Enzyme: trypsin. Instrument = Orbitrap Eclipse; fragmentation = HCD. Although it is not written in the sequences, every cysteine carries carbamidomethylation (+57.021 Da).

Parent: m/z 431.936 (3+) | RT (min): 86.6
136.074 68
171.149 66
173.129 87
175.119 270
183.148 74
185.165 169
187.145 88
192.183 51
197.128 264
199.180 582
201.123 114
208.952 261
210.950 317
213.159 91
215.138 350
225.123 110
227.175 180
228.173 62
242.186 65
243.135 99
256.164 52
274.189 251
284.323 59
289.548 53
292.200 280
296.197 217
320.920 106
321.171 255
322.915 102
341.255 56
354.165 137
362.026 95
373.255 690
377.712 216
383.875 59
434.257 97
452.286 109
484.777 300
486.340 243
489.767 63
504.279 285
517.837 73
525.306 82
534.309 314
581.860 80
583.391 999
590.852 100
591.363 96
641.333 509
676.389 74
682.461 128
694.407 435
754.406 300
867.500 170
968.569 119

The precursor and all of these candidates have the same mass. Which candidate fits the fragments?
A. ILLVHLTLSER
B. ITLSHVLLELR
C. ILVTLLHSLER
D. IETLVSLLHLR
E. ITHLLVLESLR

(C)

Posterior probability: 90%
Peaks accounted for:
mz,ion
199.180,a2
641.333,y5
534.309,y9^2+
754.406,y6
484.777,y8^2+
504.279,y4
175.119,y1
321.171,y5^2+
377.712,y6^2+
227.175,b2
867.500,y7
968.569,y8
590.852,y10^2+
434.257,y7^2+
525.306,y9-H2O^2+
581.860,y10-H2O^2+